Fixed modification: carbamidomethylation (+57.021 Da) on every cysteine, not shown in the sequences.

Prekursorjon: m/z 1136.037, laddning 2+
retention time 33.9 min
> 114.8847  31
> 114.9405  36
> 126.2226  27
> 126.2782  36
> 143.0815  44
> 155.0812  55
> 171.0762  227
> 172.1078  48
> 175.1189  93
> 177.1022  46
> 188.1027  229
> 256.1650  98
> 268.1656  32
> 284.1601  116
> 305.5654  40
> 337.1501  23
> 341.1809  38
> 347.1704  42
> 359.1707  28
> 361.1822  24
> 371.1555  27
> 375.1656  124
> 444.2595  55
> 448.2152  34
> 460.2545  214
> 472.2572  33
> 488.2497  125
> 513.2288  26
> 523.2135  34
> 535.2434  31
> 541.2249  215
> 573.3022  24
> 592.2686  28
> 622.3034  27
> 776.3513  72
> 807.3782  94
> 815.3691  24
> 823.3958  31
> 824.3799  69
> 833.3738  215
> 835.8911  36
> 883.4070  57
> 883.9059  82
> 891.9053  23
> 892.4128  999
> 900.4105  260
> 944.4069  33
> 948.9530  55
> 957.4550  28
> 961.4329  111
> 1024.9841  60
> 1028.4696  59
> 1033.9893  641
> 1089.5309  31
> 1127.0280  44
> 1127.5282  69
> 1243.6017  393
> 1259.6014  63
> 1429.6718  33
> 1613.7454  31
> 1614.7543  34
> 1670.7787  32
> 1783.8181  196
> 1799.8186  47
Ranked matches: {"GFP[Oxidation]GLP[Oxidation]GPSGEPGKQGPSGSSGER": "fair"}
Neutral mass: 2270.059 Da
Interpreted peaks:
- y19²⁺, 892.4128
- y22²⁺, 1033.9893
- y13, 1243.6017
- int(P[Oxidation]G), 171.0762
- int(P[Oxidation]GPSGE), 541.2249
- y9, 833.3738
- a5, 460.2545
- y19, 1783.8181
- b5, 488.2497
- b4, 375.1656
- int(P[Oxidation]GL), 284.1601
- y10, 961.4329
- y17²⁺, 807.3782
- y1, 175.1189
- y19-NH3²⁺, 883.9059
- y8, 776.3513
- precursor-NH3²⁺, 1127.5282
- y22-H2O²⁺, 1024.9841
- b11, 1028.4696
- y19-H2O²⁺, 883.4070
- y20²⁺, 948.9530
- int(GP), 155.0812
- a2, 177.1022
- precursor-H2O²⁺, 1127.0280
- int(P[Oxidation]G-CO), 143.0815
- a4, 347.1704
- int(GLP[Oxidation]G), 341.1809
- y18²⁺, 835.8911
- y4, 448.2152
- y17 isotope, 1614.7543
- y10-NH3, 944.4069
- y15, 1429.6718
- y18, 1670.7787
- y11, 1089.5309
- y5, 535.2434
- y17, 1613.7454
- y6, 592.2686
- y13²⁺, 622.3034
- int(PSGE), 371.1555
- y3, 361.1822
- y9-H2O, 815.3691

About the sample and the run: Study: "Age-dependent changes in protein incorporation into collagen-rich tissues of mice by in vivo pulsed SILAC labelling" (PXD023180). The biological material was derived from Mus musculus. Male mice were fed a heavy-lysine SILAC diet for 3-week pulses at different ages (weaning to 7 weeks, with or without a 3-week light chase; 12–15 weeks; 42–45 weeks). The study measured new protein incorporation into cartilage, bone, skin and plasma to follow proteome turnover during skeletal growth and ageing. Recorded for this sample: treatment: pulsed SILAC heavy lysine diet. Proteolysis was carried out with trypsin. Fragmentation technique: HCD.